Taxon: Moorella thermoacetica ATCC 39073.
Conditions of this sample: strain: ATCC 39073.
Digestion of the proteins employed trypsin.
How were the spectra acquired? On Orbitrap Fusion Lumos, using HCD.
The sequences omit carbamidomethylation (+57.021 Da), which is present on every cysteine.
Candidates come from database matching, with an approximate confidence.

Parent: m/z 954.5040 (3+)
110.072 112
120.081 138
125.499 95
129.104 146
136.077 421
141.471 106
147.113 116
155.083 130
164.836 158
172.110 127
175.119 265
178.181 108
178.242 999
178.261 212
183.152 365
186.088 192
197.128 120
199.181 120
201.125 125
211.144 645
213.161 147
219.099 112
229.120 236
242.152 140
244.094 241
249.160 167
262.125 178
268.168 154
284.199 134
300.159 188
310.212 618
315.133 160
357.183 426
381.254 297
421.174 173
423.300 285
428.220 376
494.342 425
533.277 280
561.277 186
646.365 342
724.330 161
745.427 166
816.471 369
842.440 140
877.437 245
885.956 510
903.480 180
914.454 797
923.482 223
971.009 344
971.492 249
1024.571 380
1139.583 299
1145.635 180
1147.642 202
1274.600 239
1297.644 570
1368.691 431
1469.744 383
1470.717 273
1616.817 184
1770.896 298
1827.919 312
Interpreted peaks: 175.119 is y(1) | 533.277 is y(4) | 646.365 is y(5) | 745.427 is y(6) | 816.471 is y(7) | 1024.571 is y(9) | 1139.583 is y(10) | 1297.644 is y(12) | 1368.691 is y(13) | 1469.744 is y(14) | 1616.817 is y(15) | 1770.896 is y(17) | 885.956 is y(17)++ | 1827.919 is y(18) | 914.454 is y(18)++ | 971.009 is y(19)++ | 229.120 is b(2) | 357.183 is b(3) | 428.220 is b(4) | 877.437 is y(17)-NH3++ | 201.125 is a(2) | 155.083 is internal-GP | 213.161 is internal-IV | 242.152 is internal-ALG | 244.094 is internal-DQ | 268.168 is internal-LGP | 284.199 is internal-VIA | 315.133 is internal-DQA | 381.254 is internal-APIV | 423.300 is internal-PIVI | 494.342 is internal-PIVIA | 110.072 is imm(H) | 120.081 is imm(F)
First choice: IDQAPIVIALGPGFTAGTDAHAVIETQR
Match probability: 0.90
Runners-up: nothing close
Modified residues: none
Molecular formula: C127H205N35O40
Calculated monoisotopic mass: 2860.5083 Da
Precursor mass error: -6.3 ppm
Explained intensity: 57%
Bond coverage: 17 of 27
Neutral mass: 2860.490 Da
Order not shown by the fragments: I1-D2, P5-A9, P12-G13, G17-T18, A20-H21, E25-Q27